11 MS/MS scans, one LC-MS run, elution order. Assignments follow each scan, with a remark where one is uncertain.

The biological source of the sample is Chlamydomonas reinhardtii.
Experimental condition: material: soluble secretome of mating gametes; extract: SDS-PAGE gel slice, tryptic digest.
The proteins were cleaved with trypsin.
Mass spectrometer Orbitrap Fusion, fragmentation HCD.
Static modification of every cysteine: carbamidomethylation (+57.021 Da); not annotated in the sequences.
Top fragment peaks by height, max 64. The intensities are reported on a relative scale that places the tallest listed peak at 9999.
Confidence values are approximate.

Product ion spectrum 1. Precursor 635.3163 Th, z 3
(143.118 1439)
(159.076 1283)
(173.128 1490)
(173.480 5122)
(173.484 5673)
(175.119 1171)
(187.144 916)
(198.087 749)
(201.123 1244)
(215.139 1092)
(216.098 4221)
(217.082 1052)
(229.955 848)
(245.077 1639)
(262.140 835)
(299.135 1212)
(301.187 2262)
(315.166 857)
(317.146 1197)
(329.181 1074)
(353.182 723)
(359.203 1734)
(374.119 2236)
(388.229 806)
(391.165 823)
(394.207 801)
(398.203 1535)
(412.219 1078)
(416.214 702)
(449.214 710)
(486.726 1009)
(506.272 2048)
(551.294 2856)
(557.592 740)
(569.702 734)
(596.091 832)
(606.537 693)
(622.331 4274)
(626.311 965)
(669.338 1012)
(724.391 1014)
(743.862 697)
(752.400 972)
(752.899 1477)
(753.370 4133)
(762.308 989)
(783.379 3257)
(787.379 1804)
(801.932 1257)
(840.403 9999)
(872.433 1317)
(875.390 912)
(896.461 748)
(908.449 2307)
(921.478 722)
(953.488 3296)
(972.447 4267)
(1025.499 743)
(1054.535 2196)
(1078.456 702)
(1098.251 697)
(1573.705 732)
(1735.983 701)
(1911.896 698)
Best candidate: TGGISINSTVPLTHM[+15.9949]DDK with an M+2 precursor - 90%
Annotation:
(143.118 1439) ?
(159.076 1283) b2
(173.128 1490) ?
(173.480 5122) ?
(173.484 5673) ?
(175.119 1171) ?
(187.144 916) ?
(198.087 749) b3-H2O
(201.123 1244) ?
(215.139 1092) ?
(216.098 4221) b3
(217.082 1052) ?
(229.955 848) ?
(245.077 1639) ?
(262.140 835) y2
(299.135 1212) ?
(301.187 2262) a4
(315.166 857) internal SIN
(317.146 1197) ?
(329.181 1074) b4
(353.182 723) ?
(359.203 1734) ?
(374.119 2236) ?
(388.229 806) ?
(391.165 823) ?
(394.207 801) ?
(398.203 1535) b5-H2O
(412.219 1078) ?
(416.214 702) b5
(449.214 710) ?
(486.726 1009) y8^2+
(506.272 2048) ?
(551.294 2856) ?
(557.592 740) ?
(569.702 734) ?
(596.091 832) ?
(606.537 693) ?
(622.331 4274) ?
(626.311 965) b7-NH3
(669.338 1012) ?
(724.391 1014) ?
(743.862 697) y13^2+
(752.400 972) ?
(752.899 1477) ?
(753.370 4133) ?
(762.308 989) y6
(783.379 3257) ?
(787.379 1804) y14^2+
(801.932 1257) ?
(840.403 9999) ?
(872.433 1317) y16^2+
(875.390 912) y7
(896.461 748) ?
(908.449 2307) y8-CH4SO
(921.478 722) ?
(953.488 3296) ?
(972.447 4267) y8
(1025.499 743) ?
(1054.535 2196) ?
(1078.456 702) ?
(1098.251 697) ?
(1573.705 732) ?
(1735.983 701) ?
(1911.896 698) ?

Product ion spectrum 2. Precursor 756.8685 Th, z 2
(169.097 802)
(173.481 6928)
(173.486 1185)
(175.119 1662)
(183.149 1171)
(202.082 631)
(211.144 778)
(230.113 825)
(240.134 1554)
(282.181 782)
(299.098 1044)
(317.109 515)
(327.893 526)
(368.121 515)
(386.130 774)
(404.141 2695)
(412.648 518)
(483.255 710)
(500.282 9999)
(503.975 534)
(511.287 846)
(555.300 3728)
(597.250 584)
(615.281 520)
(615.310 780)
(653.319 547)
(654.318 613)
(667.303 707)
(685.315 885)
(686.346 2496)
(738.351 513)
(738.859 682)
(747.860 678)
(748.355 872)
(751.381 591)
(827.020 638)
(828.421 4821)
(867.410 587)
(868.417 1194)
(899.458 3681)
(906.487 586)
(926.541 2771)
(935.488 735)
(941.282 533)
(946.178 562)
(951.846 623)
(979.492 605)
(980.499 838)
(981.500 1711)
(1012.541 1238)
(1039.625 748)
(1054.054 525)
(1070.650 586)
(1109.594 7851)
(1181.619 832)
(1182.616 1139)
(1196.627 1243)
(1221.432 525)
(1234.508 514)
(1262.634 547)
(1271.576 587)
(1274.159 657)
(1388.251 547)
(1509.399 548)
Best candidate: NSN[+0.9840]SPLAAAADPLDR - 85% or N[+0.9840]SNSPLAAAADPLDR - 10%
Annotation, taking the likeliest candidate:
(169.097 802) ?
(173.481 6928) ?
(173.486 1185) ?
(175.119 1662) y1
(183.149 1171) internal PL-CO
(202.082 631) b2
(211.144 778) internal PL
(230.113 825) ?
(240.134 1554) ?
(282.181 782) internal PLA
(299.098 1044) b3-H2O
(317.109 515) b3
(327.893 526) ?
(368.121 515) ?
(386.130 774) b4-H2O
(404.141 2695) b4
(412.648 518) ?
(483.255 710) y4-NH3
(500.282 9999) y4
(503.975 534) ?
(511.287 846) ?
(555.300 3728) y11^2+
(597.250 584) b6-NH3
(615.281 520) ?
(615.310 780) y5
(653.319 547) ?
(654.318 613) ?
(667.303 707) b7-H2O
(685.315 885) b7
(686.346 2496) y6
(738.351 513) ?
(738.859 682) ?
(747.860 678) precursor-H2O^2+
(748.355 872) precursor-NH3^2+
(751.381 591) ?
(827.020 638) ?
(828.421 4821) y8
(867.410 587) ?
(868.417 1194) ?
(899.458 3681) y9
(906.487 586) ?
(926.541 2771) ?
(935.488 735) ?
(941.282 533) ?
(946.178 562) ?
(951.846 623) ?
(979.492 605) ?
(980.499 838) ?
(981.500 1711) ?
(1012.541 1238) y10
(1039.625 748) ?
(1054.054 525) ?
(1070.650 586) ?
(1109.594 7851) y11
(1181.619 832) ?
(1182.616 1139) ?
(1196.627 1243) y12
(1221.432 525) ?
(1234.508 514) ?
(1262.634 547) ?
(1271.576 587) ?
(1274.159 657) ?
(1388.251 547) ?
(1509.399 548) ?

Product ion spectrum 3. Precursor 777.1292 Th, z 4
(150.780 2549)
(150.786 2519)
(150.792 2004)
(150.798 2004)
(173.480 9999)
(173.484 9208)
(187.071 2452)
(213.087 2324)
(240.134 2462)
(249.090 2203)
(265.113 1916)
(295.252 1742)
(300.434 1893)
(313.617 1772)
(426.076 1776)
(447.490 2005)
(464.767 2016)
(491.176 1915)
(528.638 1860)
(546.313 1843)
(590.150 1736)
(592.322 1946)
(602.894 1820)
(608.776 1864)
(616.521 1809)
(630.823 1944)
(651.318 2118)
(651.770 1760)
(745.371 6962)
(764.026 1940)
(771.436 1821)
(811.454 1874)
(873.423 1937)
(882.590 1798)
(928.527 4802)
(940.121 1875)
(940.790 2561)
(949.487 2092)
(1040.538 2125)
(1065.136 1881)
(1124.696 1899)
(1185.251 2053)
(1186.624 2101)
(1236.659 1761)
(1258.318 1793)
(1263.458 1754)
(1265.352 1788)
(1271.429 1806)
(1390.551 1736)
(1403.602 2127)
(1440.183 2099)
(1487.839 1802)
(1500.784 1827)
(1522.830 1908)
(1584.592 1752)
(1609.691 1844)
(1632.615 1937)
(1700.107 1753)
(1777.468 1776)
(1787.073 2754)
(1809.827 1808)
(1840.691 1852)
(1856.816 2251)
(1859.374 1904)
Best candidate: unidentified

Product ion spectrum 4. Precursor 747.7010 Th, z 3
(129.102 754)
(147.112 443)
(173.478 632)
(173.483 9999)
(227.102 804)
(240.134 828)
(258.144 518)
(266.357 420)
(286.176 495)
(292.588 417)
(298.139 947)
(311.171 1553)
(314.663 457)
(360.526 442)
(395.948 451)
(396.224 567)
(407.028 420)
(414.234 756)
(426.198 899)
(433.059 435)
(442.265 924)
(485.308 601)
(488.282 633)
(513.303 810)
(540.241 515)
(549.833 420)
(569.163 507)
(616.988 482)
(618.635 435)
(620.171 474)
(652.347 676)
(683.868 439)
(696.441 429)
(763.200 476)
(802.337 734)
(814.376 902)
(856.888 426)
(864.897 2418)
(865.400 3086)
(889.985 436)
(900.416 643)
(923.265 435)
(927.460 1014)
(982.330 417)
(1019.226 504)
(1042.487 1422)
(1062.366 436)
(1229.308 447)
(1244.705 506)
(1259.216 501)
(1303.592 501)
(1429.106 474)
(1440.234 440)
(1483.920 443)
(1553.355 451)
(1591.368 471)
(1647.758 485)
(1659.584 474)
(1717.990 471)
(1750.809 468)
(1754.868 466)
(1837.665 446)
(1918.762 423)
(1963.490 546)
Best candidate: GVTALAPEAQNFDLM[+31.9898]YNQVK - 40% or something unlisted - 60%
Annotation:
(129.102 754) a2
(147.112 443) y1
(173.478 632) ?
(173.483 9999) ?
(227.102 804) ?
(240.134 828) b3-H2O
(258.144 518) b3
(266.357 420) ?
(286.176 495) internal TAL
(292.588 417) ?
(298.139 947) internal APE
(311.171 1553) b4-H2O
(314.663 457) ?
(360.526 442) ?
(395.948 451) ?
(396.224 567) ?
(407.028 420) ?
(414.234 756) ?
(426.198 899) internal PEAQ
(433.059 435) ?
(442.265 924) b5
(485.308 601) a6
(488.282 633) y4
(513.303 810) b6
(540.241 515) internal PEAQN
(549.833 420) ?
(569.163 507) ?
(616.988 482) ?
(618.635 435) ?
(620.171 474) ?
(652.347 676) ?
(683.868 439) ?
(696.441 429) ?
(763.200 476) ?
(802.337 734) ?
(814.376 902) y6
(856.888 426) ?
(864.897 2418) y14^2+
(865.400 3086) y14^2+ isotope
(889.985 436) ?
(900.416 643) y15^2+
(923.265 435) ?
(927.460 1014) y7
(982.330 417) ?
(1019.226 504) ?
(1042.487 1422) y8
(1062.366 436) ?
(1229.308 447) ?
(1244.705 506) ?
(1259.216 501) ?
(1303.592 501) y10
(1429.106 474) ?
(1440.234 440) ?
(1483.920 443) ?
(1553.355 451) ?
(1591.368 471) ?
(1647.758 485) ?
(1659.584 474) ?
(1717.990 471) ?
(1750.809 468) ?
(1754.868 466) ?
(1837.665 446) ?
(1918.762 423) ?
(1963.490 546) ?

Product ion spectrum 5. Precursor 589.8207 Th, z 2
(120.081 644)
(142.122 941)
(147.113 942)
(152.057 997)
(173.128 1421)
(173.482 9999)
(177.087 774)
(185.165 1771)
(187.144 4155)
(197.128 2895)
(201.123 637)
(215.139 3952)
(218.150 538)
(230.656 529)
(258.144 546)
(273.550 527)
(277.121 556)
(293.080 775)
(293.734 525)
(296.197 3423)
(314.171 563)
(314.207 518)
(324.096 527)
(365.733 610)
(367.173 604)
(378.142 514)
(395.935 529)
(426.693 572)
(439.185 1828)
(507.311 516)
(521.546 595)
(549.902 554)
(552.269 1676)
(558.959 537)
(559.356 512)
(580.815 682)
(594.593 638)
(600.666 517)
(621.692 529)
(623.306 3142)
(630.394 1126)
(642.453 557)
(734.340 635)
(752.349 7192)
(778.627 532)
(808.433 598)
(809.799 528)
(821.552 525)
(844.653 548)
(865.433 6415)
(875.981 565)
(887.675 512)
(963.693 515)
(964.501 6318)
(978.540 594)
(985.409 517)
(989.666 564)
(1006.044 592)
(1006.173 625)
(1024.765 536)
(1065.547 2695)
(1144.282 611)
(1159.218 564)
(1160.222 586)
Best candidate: ITVIEALM[+31.9898]EK - 90%
Annotation:
(120.081 644) ?
(142.122 941) ?
(147.113 942) y1
(152.057 997) ?
(173.128 1421) internal TV-CO
(173.482 9999) ?
(177.087 774) ?
(185.165 1771) ?
(187.144 4155) a2
(197.128 2895) b2-H2O
(201.123 637) internal TV
(215.139 3952) b2
(218.150 538) ?
(230.656 529) ?
(258.144 546) y2-H2O
(273.550 527) ?
(277.121 556) internal LM[+31.9898]
(293.080 775) internal M[+31.9898]E
(293.734 525) ?
(296.197 3423) b3-H2O
(314.171 563) internal IEA
(314.207 518) b3
(324.096 527) ?
(365.733 610) ?
(367.173 604) ?
(378.142 514) ?
(395.935 529) ?
(426.693 572) ?
(439.185 1828) y3
(507.311 516) ?
(521.546 595) ?
(549.902 554) ?
(552.269 1676) y4
(558.959 537) ?
(559.356 512) ?
(580.815 682) precursor-H2O^2+
(594.593 638) ?
(600.666 517) ?
(621.692 529) ?
(623.306 3142) y5
(630.394 1126) ?
(642.453 557) ?
(734.340 635) y6-H2O
(752.349 7192) y6
(778.627 532) ?
(808.433 598) ?
(809.799 528) ?
(821.552 525) ?
(844.653 548) ?
(865.433 6415) y7
(875.981 565) ?
(887.675 512) ?
(963.693 515) ?
(964.501 6318) y8
(978.540 594) ?
(985.409 517) ?
(989.666 564) ?
(1006.044 592) ?
(1006.173 625) ?
(1024.765 536) ?
(1065.547 2695) y9
(1144.282 611) ?
(1159.218 564) ?
(1160.222 586) ?

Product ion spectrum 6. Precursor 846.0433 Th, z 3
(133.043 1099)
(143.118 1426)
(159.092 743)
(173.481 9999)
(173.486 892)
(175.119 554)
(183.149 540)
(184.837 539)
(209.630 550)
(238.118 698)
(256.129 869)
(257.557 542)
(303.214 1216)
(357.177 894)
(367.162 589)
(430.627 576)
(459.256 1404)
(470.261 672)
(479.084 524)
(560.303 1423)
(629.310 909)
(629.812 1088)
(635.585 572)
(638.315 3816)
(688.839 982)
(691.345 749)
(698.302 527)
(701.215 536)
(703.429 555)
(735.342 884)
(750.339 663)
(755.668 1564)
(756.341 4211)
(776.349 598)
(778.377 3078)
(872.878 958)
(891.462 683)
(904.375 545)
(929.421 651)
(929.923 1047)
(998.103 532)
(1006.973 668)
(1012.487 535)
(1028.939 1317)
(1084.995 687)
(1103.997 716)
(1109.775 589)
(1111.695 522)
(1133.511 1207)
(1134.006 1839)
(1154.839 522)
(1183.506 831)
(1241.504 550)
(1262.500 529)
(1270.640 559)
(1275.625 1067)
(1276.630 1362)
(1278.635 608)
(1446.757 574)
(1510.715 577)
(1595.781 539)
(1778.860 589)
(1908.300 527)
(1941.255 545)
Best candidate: GLCSNFLCDATPGTEISMTGPTGK, carrying a sodium ion in place of a proton (+21.982 Da) at an undetermined site - 40% or something unlisted - 60%
Annotation:
(133.043 1099) imm C(cam)
(143.118 1426) a2
(159.092 743) ?
(173.481 9999) ?
(173.486 892) ?
(175.119 554) ?
(183.149 540) ?
(184.837 539) ?
(209.630 550) ?
(238.118 698) internal TPG-H2O
(256.129 869) internal TPG
(257.557 542) ?
(303.214 1216) ?
(357.177 894) internal TPGT
(367.162 589) ?
(430.627 576) ?
(459.256 1404) y5
(470.261 672) ?
(479.084 524) ?
(560.303 1423) y6
(629.310 909) y13-H2O^2+
(629.812 1088) y13-H2O^2+ isotope
(635.585 572) ?
(638.315 3816) y13^2+
(688.839 982) y14^2+
(691.345 749) y7
(698.302 527) ?
(701.215 536) ?
(703.429 555) ?
(735.342 884) ?
(750.339 663) ?
(755.668 1564) ?
(756.341 4211) ?
(776.349 598) ?
(778.377 3078) y8
(872.878 958) y17^2+
(891.462 683) y9
(904.375 545) ?
(929.421 651) y18^2+
(929.923 1047) y18^2+ isotope
(998.103 532) ?
(1006.973 668) ?
(1012.487 535) ?
(1028.939 1317) ?
(1084.995 687) ?
(1103.997 716) ?
(1109.775 589) ?
(1111.695 522) ?
(1133.511 1207) ?
(1134.006 1839) ?
(1154.839 522) ?
(1183.506 831) y22^2+
(1241.504 550) ?
(1262.500 529) ?
(1270.640 559) ?
(1275.625 1067) y13
(1276.630 1362) y13 isotope
(1278.635 608) ?
(1446.757 574) ?
(1510.715 577) ?
(1595.781 539) ?
(1778.860 589) ?
(1908.300 527) ?
(1941.255 545) ?

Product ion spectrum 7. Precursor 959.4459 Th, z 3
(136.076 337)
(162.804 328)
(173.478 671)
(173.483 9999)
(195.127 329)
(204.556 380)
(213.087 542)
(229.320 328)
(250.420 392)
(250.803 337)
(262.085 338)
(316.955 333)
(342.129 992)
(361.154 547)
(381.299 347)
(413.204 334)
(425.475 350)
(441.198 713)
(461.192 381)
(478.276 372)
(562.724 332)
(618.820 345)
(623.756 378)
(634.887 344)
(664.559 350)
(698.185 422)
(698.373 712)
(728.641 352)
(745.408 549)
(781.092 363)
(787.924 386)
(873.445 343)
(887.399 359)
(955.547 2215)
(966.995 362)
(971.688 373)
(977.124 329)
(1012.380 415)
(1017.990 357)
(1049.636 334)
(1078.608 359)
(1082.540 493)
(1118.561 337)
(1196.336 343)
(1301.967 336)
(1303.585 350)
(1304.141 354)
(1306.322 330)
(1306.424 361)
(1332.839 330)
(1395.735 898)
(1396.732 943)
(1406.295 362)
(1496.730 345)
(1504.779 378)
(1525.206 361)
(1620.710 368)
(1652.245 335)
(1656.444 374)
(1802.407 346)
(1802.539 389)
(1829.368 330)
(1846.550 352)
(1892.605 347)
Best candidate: NM[+15.9949]VFSSSCTVYGMPDEVPITESAPLK with an M+1 precursor - 60% or something unlisted - 40%
Annotation:
(136.076 337) imm Y
(162.804 328) ?
(173.478 671) ?
(173.483 9999) ?
(195.127 329) ?
(204.556 380) ?
(213.087 542) ?
(229.320 328) ?
(250.420 392) ?
(250.803 337) ?
(262.085 338) b2
(316.955 333) ?
(342.129 992) ?
(361.154 547) b3
(381.299 347) ?
(413.204 334) ?
(425.475 350) ?
(441.198 713) ?
(461.192 381) ?
(478.276 372) y9^2+
(562.724 332) ?
(618.820 345) ?
(623.756 378) ?
(634.887 344) ?
(664.559 350) ?
(698.185 422) ?
(698.373 712) y13^2+
(728.641 352) ?
(745.408 549) y7
(781.092 363) ?
(787.924 386) ?
(873.445 343) ?
(887.399 359) ?
(955.547 2215) y9
(966.995 362) ?
(971.688 373) ?
(977.124 329) ?
(1012.380 415) b9-H2O
(1017.990 357) ?
(1049.636 334) ?
(1078.608 359) ?
(1082.540 493) ?
(1118.561 337) ?
(1196.336 343) ?
(1301.967 336) ?
(1303.585 350) ?
(1304.141 354) ?
(1306.322 330) ?
(1306.424 361) ?
(1332.839 330) ?
(1395.735 898) y13
(1396.732 943) y13 isotope
(1406.295 362) ?
(1496.730 345) ?
(1504.779 378) ?
(1525.206 361) ?
(1620.710 368) ?
(1652.245 335) ?
(1656.444 374) ?
(1802.407 346) ?
(1802.539 389) ?
(1829.368 330) ?
(1846.550 352) ?
(1892.605 347) ?

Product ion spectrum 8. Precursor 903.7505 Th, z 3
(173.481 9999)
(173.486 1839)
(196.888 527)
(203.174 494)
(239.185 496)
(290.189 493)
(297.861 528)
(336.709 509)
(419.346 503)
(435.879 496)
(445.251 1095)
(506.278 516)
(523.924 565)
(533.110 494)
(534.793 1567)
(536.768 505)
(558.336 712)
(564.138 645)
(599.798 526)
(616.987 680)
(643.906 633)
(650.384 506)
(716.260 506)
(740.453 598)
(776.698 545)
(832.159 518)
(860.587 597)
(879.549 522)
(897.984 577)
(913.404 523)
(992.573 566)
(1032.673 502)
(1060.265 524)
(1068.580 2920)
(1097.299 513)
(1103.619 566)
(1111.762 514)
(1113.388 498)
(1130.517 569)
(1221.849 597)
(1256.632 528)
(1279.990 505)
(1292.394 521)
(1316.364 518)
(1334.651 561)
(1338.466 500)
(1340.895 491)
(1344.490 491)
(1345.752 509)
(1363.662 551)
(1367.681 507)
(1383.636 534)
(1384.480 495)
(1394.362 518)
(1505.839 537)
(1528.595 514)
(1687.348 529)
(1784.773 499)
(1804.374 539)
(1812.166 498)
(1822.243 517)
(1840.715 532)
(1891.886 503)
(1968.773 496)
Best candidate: GSDTCELVFENCEVPAENVLGGVGR with an M+1 precursor - 60% or something unlisted - 40%
Annotation:
(173.481 9999) ?
(173.486 1839) ?
(196.888 527) ?
(203.174 494) ?
(239.185 496) ?
(290.189 493) ?
(297.861 528) ?
(336.709 509) ?
(419.346 503) ?
(435.879 496) ?
(445.251 1095) y5
(506.278 516) ?
(523.924 565) ?
(533.110 494) ?
(534.793 1567) y11^2+
(536.768 505) ?
(558.336 712) y6
(564.138 645) ?
(599.798 526) ?
(616.987 680) ?
(643.906 633) ?
(650.384 506) ?
(716.260 506) ?
(740.453 598) ?
(776.698 545) ?
(832.159 518) ?
(860.587 597) ?
(879.549 522) ?
(897.984 577) ?
(913.404 523) ?
(992.573 566) ?
(1032.673 502) ?
(1060.265 524) ?
(1068.580 2920) y11
(1097.299 513) ?
(1103.619 566) ?
(1111.762 514) ?
(1113.388 498) ?
(1130.517 569) ?
(1221.849 597) ?
(1256.632 528) ?
(1279.990 505) ?
(1292.394 521) ?
(1316.364 518) ?
(1334.651 561) ?
(1338.466 500) ?
(1340.895 491) ?
(1344.490 491) ?
(1345.752 509) ?
(1363.662 551) ?
(1367.681 507) ?
(1383.636 534) ?
(1384.480 495) ?
(1394.362 518) ?
(1505.839 537) ?
(1528.595 514) ?
(1687.348 529) ?
(1784.773 499) ?
(1804.374 539) ?
(1812.166 498) ?
(1822.243 517) ?
(1840.715 532) ?
(1891.886 503) ?
(1968.773 496) ?

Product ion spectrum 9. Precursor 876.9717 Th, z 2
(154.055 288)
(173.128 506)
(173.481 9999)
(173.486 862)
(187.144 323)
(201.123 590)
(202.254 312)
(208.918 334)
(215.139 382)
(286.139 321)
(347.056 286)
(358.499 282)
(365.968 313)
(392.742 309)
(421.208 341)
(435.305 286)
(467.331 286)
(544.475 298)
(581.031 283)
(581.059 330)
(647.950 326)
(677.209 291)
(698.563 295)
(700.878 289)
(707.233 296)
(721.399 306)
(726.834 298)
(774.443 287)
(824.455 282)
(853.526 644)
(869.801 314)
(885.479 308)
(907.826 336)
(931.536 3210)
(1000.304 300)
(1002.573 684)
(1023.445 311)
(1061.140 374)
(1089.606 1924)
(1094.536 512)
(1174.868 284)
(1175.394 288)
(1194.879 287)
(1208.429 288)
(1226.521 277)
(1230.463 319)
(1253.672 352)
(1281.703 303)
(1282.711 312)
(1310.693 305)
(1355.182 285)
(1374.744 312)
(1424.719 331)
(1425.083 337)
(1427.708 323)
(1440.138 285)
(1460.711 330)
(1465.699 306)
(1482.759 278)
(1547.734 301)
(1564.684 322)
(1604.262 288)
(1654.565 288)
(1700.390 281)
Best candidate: LTLDGYSAPLSAGAFLR with an M+1 precursor - 90%
Annotation:
(154.055 288) ?
(173.128 506) ?
(173.481 9999) ?
(173.486 862) ?
(187.144 323) a2
(201.123 590) ?
(202.254 312) ?
(208.918 334) ?
(215.139 382) b2
(286.139 321) ?
(347.056 286) ?
(358.499 282) ?
(365.968 313) ?
(392.742 309) ?
(421.208 341) ?
(435.305 286) ?
(467.331 286) ?
(544.475 298) ?
(581.031 283) ?
(581.059 330) ?
(647.950 326) ?
(677.209 291) ?
(698.563 295) ?
(700.878 289) ?
(707.233 296) ?
(721.399 306) y7
(726.834 298) ?
(774.443 287) ?
(824.455 282) ?
(853.526 644) ?
(869.801 314) ?
(885.479 308) ?
(907.826 336) ?
(931.536 3210) y9
(1000.304 300) ?
(1002.573 684) y10
(1023.445 311) ?
(1061.140 374) ?
(1089.606 1924) y11
(1094.536 512) ?
(1174.868 284) ?
(1175.394 288) ?
(1194.879 287) ?
(1208.429 288) ?
(1226.521 277) ?
(1230.463 319) ?
(1253.672 352) ?
(1281.703 303) ?
(1282.711 312) ?
(1310.693 305) ?
(1355.182 285) ?
(1374.744 312) ?
(1424.719 331) y14
(1425.083 337) ?
(1427.708 323) ?
(1440.138 285) ?
(1460.711 330) ?
(1465.699 306) ?
(1482.759 278) ?
(1547.734 301) ?
(1564.684 322) ?
(1604.262 288) ?
(1654.565 288) ?
(1700.390 281) ?

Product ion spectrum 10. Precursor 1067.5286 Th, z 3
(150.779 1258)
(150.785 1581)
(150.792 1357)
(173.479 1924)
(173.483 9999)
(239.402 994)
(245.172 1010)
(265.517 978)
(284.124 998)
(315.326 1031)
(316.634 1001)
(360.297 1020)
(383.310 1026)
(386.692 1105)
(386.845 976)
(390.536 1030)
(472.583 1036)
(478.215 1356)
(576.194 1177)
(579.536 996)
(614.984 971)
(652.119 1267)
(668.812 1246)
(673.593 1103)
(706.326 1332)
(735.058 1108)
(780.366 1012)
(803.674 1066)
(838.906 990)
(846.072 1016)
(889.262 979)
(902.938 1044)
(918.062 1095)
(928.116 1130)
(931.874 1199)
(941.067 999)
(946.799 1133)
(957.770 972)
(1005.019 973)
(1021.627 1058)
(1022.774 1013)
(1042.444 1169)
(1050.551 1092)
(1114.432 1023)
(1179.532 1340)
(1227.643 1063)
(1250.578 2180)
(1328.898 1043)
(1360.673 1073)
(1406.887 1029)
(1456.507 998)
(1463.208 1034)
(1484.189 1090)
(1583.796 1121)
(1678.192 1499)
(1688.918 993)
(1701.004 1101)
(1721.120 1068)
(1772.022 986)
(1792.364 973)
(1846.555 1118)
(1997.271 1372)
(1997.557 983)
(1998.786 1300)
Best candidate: SQSPDAVPADKLQQVAEALAGSESLEVDESK with an M+2 precursor - 60% or something unlisted - 40%
Annotation:
(150.779 1258) ?
(150.785 1581) ?
(150.792 1357) ?
(173.479 1924) ?
(173.483 9999) ?
(239.402 994) ?
(245.172 1010) ?
(265.517 978) ?
(284.124 998) ?
(315.326 1031) ?
(316.634 1001) ?
(360.297 1020) ?
(383.310 1026) ?
(386.692 1105) ?
(386.845 976) ?
(390.536 1030) ?
(472.583 1036) ?
(478.215 1356) y4
(576.194 1177) ?
(579.536 996) ?
(614.984 971) ?
(652.119 1267) ?
(668.812 1246) ?
(673.593 1103) ?
(706.326 1332) y6
(735.058 1108) ?
(780.366 1012) ?
(803.674 1066) ?
(838.906 990) ?
(846.072 1016) ?
(889.262 979) ?
(902.938 1044) ?
(918.062 1095) ?
(928.116 1130) ?
(931.874 1199) ?
(941.067 999) ?
(946.799 1133) ?
(957.770 972) ?
(1005.019 973) ?
(1021.627 1058) ?
(1022.774 1013) ?
(1042.444 1169) ?
(1050.551 1092) ?
(1114.432 1023) ?
(1179.532 1340) y11
(1227.643 1063) ?
(1250.578 2180) y12
(1328.898 1043) ?
(1360.673 1073) ?
(1406.887 1029) ?
(1456.507 998) ?
(1463.208 1034) ?
(1484.189 1090) ?
(1583.796 1121) ?
(1678.192 1499) ?
(1688.918 993) ?
(1701.004 1101) ?
(1721.120 1068) ?
(1772.022 986) ?
(1792.364 973) ?
(1846.555 1118) ?
(1997.271 1372) ?
(1997.557 983) ?
(1998.786 1300) ?

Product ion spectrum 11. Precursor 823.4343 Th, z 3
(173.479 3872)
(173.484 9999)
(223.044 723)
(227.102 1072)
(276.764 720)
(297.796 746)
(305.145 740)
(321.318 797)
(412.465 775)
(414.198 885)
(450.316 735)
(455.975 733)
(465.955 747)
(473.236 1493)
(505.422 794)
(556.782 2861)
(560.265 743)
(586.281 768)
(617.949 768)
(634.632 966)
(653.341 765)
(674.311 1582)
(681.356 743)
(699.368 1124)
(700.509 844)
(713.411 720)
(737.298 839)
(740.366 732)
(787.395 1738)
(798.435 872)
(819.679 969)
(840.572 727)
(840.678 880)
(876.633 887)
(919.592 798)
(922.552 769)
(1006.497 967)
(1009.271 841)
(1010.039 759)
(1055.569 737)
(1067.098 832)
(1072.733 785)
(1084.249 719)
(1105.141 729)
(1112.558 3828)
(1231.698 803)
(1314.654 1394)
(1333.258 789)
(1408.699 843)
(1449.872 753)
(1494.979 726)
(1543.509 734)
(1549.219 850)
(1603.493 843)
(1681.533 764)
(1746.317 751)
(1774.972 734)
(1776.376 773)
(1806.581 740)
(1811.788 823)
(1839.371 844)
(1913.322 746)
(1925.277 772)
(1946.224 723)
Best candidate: N[+0.9840]GGLATALVLSGVTTPEVLNSPDNK - 85% or something unlisted - 15%
Annotation:
(173.479 3872) ?
(173.484 9999) ?
(223.044 723) ?
(227.102 1072) ?
(276.764 720) ?
(297.796 746) ?
(305.145 740) ?
(321.318 797) ?
(412.465 775) ?
(414.198 885) b5
(450.316 735) ?
(455.975 733) ?
(465.955 747) ?
(473.236 1493) y4
(505.422 794) ?
(556.782 2861) y10^2+
(560.265 743) y5
(586.281 768) b7
(617.949 768) ?
(634.632 966) ?
(653.341 765) ?
(674.311 1582) y6
(681.356 743) b8-H2O
(699.368 1124) b8
(700.509 844) ?
(713.411 720) ?
(737.298 839) ?
(740.366 732) ?
(787.395 1738) y7
(798.435 872) b9
(819.679 969) ?
(840.572 727) ?
(840.678 880) ?
(876.633 887) ?
(919.592 798) ?
(922.552 769) ?
(1006.497 967) ?
(1009.271 841) ?
(1010.039 759) ?
(1055.569 737) b12
(1067.098 832) ?
(1072.733 785) ?
(1084.249 719) ?
(1105.141 729) ?
(1112.558 3828) y10
(1231.698 803) ?
(1314.654 1394) y12
(1333.258 789) ?
(1408.699 843) ?
(1449.872 753) ?
(1494.979 726) ?
(1543.509 734) ?
(1549.219 850) ?
(1603.493 843) ?
(1681.533 764) ?
(1746.317 751) ?
(1774.972 734) ?
(1776.376 773) ?
(1806.581 740) ?
(1811.788 823) ?
(1839.371 844) ?
(1913.322 746) ?
(1925.277 772) ?
(1946.224 723) ?